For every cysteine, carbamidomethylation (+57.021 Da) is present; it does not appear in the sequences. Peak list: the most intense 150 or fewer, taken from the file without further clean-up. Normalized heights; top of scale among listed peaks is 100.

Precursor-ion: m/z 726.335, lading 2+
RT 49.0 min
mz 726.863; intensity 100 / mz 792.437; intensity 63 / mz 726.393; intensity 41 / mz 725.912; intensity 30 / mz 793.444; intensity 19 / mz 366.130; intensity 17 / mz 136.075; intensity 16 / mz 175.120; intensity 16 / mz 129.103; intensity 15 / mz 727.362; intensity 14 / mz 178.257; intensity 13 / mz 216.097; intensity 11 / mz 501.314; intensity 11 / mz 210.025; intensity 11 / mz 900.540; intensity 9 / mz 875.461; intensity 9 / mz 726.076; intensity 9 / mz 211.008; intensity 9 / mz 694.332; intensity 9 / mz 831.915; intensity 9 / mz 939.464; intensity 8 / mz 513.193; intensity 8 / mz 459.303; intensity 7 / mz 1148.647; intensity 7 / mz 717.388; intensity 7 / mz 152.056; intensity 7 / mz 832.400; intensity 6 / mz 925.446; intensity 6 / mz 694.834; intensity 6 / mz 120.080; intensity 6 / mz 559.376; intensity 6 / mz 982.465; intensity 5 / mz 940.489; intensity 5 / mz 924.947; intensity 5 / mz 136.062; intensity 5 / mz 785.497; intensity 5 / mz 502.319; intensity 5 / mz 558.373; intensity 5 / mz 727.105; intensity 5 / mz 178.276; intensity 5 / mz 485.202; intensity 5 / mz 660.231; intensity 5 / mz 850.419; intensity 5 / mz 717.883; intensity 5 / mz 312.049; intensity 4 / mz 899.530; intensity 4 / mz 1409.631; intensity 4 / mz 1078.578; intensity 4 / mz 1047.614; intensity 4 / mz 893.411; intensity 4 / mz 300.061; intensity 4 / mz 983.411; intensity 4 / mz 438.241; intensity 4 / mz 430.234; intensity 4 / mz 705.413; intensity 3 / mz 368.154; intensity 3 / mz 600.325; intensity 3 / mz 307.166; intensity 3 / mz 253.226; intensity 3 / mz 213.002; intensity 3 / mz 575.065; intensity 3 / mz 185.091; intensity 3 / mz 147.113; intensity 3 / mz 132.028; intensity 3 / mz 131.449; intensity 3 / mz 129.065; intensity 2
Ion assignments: 792.437 y7+, 793.444 y7+ isotope, 366.130 b3+, 136.075 imm(Y), 175.120 y1+, 694.332 parent-CH4SO++, 939.464 y8+, 513.193 b4+, 694.834 parent-CH4SO++ isotope, 120.080 imm(F), 485.202 a4+, 660.231 b5+
Leading candidate: SDYFM(ox)PFSTGKR
Reliability: 90%
Calculated mass: 1450.6551 Da
Matched intensity: 27%
Bond coverage: 4 of 11
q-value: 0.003
Precursor neutral mass: 1450.655 Da

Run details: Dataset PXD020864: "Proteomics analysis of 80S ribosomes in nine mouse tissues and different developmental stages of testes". Sample source (organism): Mus musculus. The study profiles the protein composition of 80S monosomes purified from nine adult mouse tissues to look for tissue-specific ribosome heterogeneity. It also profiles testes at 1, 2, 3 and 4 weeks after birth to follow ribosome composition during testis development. 80S monosomes isolated; proteins extracted in urea buffer, trypsin digested, desalted on tC18 Sep-Pak; nanoLC (Easy-nLC 1200, PepMap C18 trap and 25 cm analytical column) coupled to Orbitrap Fusion Lumos. Protease: trypsin. Fragmentation was carried out by HCD, with Orbitrap Fusion Lumos as the instrument.